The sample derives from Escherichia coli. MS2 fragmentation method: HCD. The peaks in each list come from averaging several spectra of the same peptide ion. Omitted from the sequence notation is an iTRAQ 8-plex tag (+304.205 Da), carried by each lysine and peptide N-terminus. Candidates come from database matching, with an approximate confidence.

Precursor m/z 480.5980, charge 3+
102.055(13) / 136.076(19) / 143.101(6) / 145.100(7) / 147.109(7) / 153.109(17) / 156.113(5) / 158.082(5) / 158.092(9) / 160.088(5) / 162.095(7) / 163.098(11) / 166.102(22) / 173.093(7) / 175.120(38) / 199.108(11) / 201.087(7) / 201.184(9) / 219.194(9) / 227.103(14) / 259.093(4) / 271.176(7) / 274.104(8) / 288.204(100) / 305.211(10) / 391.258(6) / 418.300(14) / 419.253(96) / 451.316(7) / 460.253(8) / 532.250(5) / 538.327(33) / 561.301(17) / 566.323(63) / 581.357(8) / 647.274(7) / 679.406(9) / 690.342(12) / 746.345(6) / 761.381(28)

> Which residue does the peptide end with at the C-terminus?
R, that is, arginine.

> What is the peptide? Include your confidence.
  NFLAETGDIR, probability 99%

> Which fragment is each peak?
288.204 -> y2, 419.253 -> b1, 566.323 -> b2, 175.120 -> y1, 538.327 -> a2, 761.381 -> y7, 561.301 -> y5, 102.055 -> immonium E, 690.342 -> y6, 305.211 -> whole tag, 158.092 -> y1-NH3, 679.406 -> b3, 460.253 -> y4, 274.104 -> internal TGD, 271.176 -> y2-NH3, 173.093 -> internal AE-CO, 201.087 -> internal AE, 391.258 -> a1

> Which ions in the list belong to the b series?
b1, b2 and b3.

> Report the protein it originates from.
3-methyl-2-oxobutanoate hydroxymethyltransferase (panB, P31057), residues 232 to 241.

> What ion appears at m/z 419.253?
m/z 419.253 is assigned as b1, that is, the first residue (N), charge 1+.

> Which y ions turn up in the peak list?
y1, y2, y4, y5, y6 and y7.